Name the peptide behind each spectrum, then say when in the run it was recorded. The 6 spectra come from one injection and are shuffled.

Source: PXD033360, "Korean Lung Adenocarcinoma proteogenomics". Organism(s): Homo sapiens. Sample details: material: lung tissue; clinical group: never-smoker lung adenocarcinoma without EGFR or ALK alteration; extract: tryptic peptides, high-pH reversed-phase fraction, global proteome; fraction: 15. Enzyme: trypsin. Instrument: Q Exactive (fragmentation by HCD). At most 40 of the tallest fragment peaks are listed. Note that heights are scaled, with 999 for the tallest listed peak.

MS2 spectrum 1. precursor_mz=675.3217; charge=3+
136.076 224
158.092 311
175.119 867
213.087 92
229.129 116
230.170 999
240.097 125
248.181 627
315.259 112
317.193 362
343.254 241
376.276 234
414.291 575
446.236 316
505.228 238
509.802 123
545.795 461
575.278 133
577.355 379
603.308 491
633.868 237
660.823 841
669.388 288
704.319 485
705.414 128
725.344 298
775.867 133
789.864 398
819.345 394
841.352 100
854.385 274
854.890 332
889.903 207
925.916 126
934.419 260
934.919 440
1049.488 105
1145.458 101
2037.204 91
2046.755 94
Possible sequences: {"(+229.16)-IAYQRNDDDEEEAAR": "very strong"}
Peak assignments: 230.17 whole tag, 175.12 y1, 660.82 b9++, 414.29 b2, 603.31 b8++, 704.32 y6, 545.80 b7++, 789.86 b11++, 819.35 y7, 577.36 b3, 317.19 y3, 854.89 b12++ isotope, 446.24 y4, 158.09 y1-NH3, 725.34 b10++, 854.39 b12++, 343.25 b1, 136.08 Imm-Y, 889.90 b13++, 575.28 y5, 705.41 b4, 229.13 y2-NH3, 315.26 a1, 841.35 y14++
RT (min): 94.5

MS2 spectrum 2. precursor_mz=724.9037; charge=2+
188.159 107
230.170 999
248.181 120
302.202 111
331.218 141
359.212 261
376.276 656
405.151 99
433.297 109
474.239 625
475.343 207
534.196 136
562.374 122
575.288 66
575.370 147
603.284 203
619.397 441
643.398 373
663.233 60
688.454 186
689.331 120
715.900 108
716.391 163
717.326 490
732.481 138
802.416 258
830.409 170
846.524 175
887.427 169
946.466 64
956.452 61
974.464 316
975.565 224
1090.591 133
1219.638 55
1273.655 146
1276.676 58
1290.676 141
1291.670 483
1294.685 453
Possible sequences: {"(+229.16)-EDENLGSVK(+229.16)": "very strong"}
Peak assignments: 230.17 whole tag, 376.28 y1, 474.24 b2, 717.33 b4, 619.40 y4, 974.46 b7, 359.21 b1, 802.42 a5, 975.57 y7, 475.34 y2, 603.28 b3, 846.52 y6, 830.41 b5, 887.43 b6, 716.39 precursor-NH3++, 331.22 a1, 732.48 y5, 1090.59 y8, 562.37 y3, 689.33 a4, 715.90 precursor-H2O++, 575.29 a3, 946.47 a7, 956.45 b7-H2O
RT (min): 113.5

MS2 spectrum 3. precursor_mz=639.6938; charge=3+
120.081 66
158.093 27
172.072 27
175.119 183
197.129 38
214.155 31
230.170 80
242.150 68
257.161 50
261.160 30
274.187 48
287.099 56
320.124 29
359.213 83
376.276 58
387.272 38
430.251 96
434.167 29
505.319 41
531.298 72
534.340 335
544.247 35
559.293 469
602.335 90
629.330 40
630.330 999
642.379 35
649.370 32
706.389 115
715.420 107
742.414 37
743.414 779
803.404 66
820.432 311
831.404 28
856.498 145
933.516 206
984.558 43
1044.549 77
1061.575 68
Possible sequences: {"(+229.16)-EAEALLQLNGDFLVR": "very strong"}
Peak assignments: 630.33 b4, 743.41 b5, 559.29 b3, 534.34 y4, 820.43 y7, 933.52 y8, 175.12 y1, 856.50 b6, 706.39 y6, 715.42 a5, 430.25 b2, 602.34 a4, 359.21 b1, 230.17 whole tag, 1044.55 y9-NH3, 1061.58 y9, 242.15 internal-LQ, 120.08 Imm-F, 803.40 y7-NH3, 287.10 internal-NGD, 257.16 y2-NH3, 274.19 y2, 984.56 b7, 387.27 y3, 649.37 y5, 214.16 internal-LQ-CO, 261.16 internal-FL, 320.12 internal-GDF, 434.17 internal-NGDF, 158.09 y1-NH3, 172.07 internal-NG
RT (min): 171.9

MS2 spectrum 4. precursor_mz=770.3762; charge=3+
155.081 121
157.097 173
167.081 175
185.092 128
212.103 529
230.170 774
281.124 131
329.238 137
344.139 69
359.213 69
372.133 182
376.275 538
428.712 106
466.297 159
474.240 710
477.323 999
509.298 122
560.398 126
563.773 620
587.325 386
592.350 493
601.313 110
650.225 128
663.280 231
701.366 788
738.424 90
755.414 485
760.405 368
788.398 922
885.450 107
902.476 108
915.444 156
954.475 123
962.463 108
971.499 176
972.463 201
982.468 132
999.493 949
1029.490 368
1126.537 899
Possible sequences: {"(+229.16)-EDLNSPNPSPGGC(+57.02)YDTK(+229.16)": "very strong"}
Peak assignments: 477.32 y2, 999.49 b7, 788.40 b5, 1126.54 y8, 701.37 b4, 230.17 whole tag, 474.24 b2, 563.77 y8++, 376.28 y1, 212.10 internal-PN, 592.35 y3, 755.41 y4, 587.33 b3, 1029.49 y7, 760.41 a5, 972.46 y6, 372.13 internal-PGGC(+57.02), 971.50 a7, 167.08 internal-SP-H2O, 157.10 internal-SP-CO, 915.44 y5, 982.47 b7-NH3, 650.23 internal-PGGC(+57.02)YD, 185.09 internal-SP, 155.08 internal-PG, 885.45 b6, 359.21 b1
RT (min): 120.3

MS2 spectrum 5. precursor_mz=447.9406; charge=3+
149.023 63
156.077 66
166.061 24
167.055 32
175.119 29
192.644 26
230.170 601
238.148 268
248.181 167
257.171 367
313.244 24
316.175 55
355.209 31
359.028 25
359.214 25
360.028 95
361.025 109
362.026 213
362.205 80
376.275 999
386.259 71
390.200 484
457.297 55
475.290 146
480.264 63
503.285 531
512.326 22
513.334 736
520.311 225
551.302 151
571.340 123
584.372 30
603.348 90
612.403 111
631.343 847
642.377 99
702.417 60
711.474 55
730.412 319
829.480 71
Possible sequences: {"(+229.16)-C(+57.02)IQVVHK(+229.16)": "very strong"}
Peak assignments: 376.28 y1, 631.34 b3, 513.33 y2, 230.17 whole tag, 503.29 b2, 390.20 b1, 257.17 y2++, 730.41 b4, 475.29 a2, 612.40 y3, 603.35 a3, 362.21 a1, 829.48 b5, 702.42 a4, 711.47 y4
RT (min): 105.0

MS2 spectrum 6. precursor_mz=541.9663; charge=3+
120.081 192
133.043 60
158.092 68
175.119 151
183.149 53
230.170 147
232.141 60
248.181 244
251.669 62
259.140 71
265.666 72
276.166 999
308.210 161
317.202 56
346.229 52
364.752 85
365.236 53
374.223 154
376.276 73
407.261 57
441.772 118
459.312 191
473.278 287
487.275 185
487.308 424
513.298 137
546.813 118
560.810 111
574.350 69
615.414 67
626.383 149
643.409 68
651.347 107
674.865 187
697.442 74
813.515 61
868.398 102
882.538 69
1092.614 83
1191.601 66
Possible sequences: {"(+229.16)-RGSLLGC(+57.02)FIDTR": "very strong"}
Peak assignments: 276.17 y2, 120.08 Imm-F, 674.87 b10++, 487.28 b7++, 175.12 y1, 626.38 b4-NH3, 230.17 whole tag, 513.30 b3-NH3, 560.81 b8++, 651.35 y5, 868.40 y7, 265.67 b3++, 259.14 y2-NH3, 158.09 y1-NH3, 643.41 b4, 615.41 a4, 813.52 b6, 133.04 Imm-C(cam), 407.26 b6++
RT (min): 144.8